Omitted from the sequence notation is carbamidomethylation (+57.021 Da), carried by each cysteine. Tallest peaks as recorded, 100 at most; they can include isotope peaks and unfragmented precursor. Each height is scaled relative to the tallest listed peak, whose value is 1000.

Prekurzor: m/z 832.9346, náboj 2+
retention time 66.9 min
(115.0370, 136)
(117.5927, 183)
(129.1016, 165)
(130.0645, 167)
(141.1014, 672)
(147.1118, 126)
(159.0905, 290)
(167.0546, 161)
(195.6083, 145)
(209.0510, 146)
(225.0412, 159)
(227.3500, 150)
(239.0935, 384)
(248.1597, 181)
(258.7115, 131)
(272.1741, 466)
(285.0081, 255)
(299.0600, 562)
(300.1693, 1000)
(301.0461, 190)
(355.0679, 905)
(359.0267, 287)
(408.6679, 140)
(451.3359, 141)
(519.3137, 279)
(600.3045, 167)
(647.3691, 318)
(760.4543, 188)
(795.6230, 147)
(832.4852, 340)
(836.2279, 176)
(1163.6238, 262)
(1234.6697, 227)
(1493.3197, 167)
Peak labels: 147.1118 = y1 +K | 248.1597 = y2 +T | 519.3137 = y5 +TGI | 647.3691 = y7 +GA | 760.4543 = y8 +L | 1163.6238 = y13 | 1234.6697 = y14 +A | 300.1693 = b2 +LW | 129.1016 = y1-H2O | 272.1741 = a2 | 159.0905 = Imm-W
Interpretation: LWMASGTGTLGATGITK (prob. 99%)
Modified residues: none | Monoisotopic mass: 1663.8603 Da | Mass error: -3.4 ppm | Intensity explained: 37% | Protein: Nucleotidyltransferase (NITMOv2_3042, A0A0K2GFS5) | Location: 350-366 | Neutral mass: 1663.855 Da

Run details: The origin of the sample is Nitrospira moscoviensis. Conditions of this sample: run type: fraction series; strain: M-1; genome: NZ_CP011801.1; material: cells; medium: NOB mineral salts medium with nitrite; setting: membrane bioreactor, steady state; extract: soluble protein fraction, high pH reversed-phase fractionated; fraction: high pH fraction 8. Proteolysis: trypsin. Which instrument? Q Exactive.